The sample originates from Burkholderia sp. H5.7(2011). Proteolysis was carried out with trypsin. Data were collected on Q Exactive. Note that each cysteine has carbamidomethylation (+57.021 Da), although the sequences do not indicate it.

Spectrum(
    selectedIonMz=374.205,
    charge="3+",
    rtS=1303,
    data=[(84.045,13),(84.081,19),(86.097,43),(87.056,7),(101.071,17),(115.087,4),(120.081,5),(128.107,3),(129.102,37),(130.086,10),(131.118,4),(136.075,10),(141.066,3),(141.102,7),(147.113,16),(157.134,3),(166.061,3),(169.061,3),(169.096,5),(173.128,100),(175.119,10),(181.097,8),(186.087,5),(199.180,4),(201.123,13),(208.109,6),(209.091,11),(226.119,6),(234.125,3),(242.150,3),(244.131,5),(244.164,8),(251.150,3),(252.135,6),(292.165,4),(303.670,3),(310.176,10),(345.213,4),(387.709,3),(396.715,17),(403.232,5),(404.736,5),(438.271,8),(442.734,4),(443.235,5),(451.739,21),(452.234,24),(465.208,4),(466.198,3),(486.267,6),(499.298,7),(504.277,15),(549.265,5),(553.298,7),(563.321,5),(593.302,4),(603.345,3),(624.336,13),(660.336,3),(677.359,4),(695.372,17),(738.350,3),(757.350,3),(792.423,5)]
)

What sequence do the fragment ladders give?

At charge 3+, a precursor m/z of 374.205 gives a neutral mass of 1119.593 Da.

y series | from C-terminus | start H2O + H+ (19.018):
y1 147.113: +128.095 = K
y2 310.176: +163.063 = Y
y3 438.271: +128.095 = K
y4 553.298: +115.027 = D
y5 624.336: +71.038 = A
y6 695.372: +71.036 = A
y7 792.423: +97.051 = P
Step from the final y ion to the whole peptide (MH+): 328.18 = a gap that this step does not resolve

Sequence with mass gaps: [gap 328.18]PAADKYK.

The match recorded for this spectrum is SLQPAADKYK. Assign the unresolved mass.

328.18: SLQ, 328.175 by calculation
The peptide's calculated mass is 1119.592 Da.

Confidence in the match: 99%
Peaks accounted for: 147.11 (y1 +K) | 310.18 (y2 +Y) | 438.27 (y3 +K) | 553.30 (y4 +D) | 624.34 (y5 +A) | 695.37 (y6 +A) | 792.42 (y7 +P) | 396.72 (y7^2+) | 201.12 (b2 +SL) | 129.10 (y1-18) | 130.09 (y1-17) | 292.17 (y2-18) | 677.36 (y6-18) | 387.71 (y7-18^2+) | 451.74 (y8-18^2+) | 452.23 (y8-17^2+) | 173.13 (a2) | 141.10 (internal-PA-28) | 169.10 (internal-PA) | 226.12 (internal-QP) | 242.15 (internal-LQ) | 84.05 (imm(Q-17)) | 84.08 (imm(K-17)) | 86.10 (imm(L/I)) | 101.07 (imm(Q)) | 136.08 (imm(Y))
Likely co-fragmented peptide: GSVTLDR (2+, m/z 374.20): 175.12 (y1) | 244.13 (b3) | 403.23 (y3) | 504.28 (y4) | 603.35 (y5)